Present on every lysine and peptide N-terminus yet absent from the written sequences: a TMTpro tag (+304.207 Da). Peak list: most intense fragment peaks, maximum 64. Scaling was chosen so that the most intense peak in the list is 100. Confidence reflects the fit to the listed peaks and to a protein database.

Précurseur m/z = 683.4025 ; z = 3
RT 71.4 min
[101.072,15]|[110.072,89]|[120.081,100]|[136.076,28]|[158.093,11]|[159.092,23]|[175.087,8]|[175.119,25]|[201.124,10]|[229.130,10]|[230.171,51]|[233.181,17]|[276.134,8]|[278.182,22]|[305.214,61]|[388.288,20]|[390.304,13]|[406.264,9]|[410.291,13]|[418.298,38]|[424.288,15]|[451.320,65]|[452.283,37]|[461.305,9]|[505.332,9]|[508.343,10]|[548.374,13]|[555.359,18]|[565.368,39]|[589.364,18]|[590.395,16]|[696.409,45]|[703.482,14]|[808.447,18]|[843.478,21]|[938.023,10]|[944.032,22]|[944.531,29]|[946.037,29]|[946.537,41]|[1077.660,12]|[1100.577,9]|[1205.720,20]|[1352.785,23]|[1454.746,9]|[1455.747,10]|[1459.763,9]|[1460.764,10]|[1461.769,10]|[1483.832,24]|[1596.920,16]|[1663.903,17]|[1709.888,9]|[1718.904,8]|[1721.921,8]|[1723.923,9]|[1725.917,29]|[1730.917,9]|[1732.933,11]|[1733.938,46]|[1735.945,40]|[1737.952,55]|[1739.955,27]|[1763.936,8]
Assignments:
ion	m/z
y1 +K	451.320
y4^2 +VLR	410.291
y6 +EE	1077.660
y7 +Q	1205.720
y8 +F	1352.785
y9 +M	1483.832
y10 +L	1596.920
b1 +F	452.283
b2 +L	565.368
b3 +M	696.409
b4 +F	843.478
b6 +QE	1100.577
y2-NH3	590.395
y3-NH3	703.482
a1	424.288
Q immonium	101.072
F immonium	120.081
tag ion	305.214
Top hit: FLMFQEEVLRK (prob. 99%)
Monoisotopic mass: 2047.1785 Da
Matched intensity: 37%
Backbone bonds with an ion: 8 of 10
Neutral mass: 2047.186 Da

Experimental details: The sample was prepared from Mus musculus. Sample details: run type: fraction series; material: liver; fraction: 15. The sample was digested using trypsin. Data were collected with HCD fragmentation on Orbitrap Exploris 480.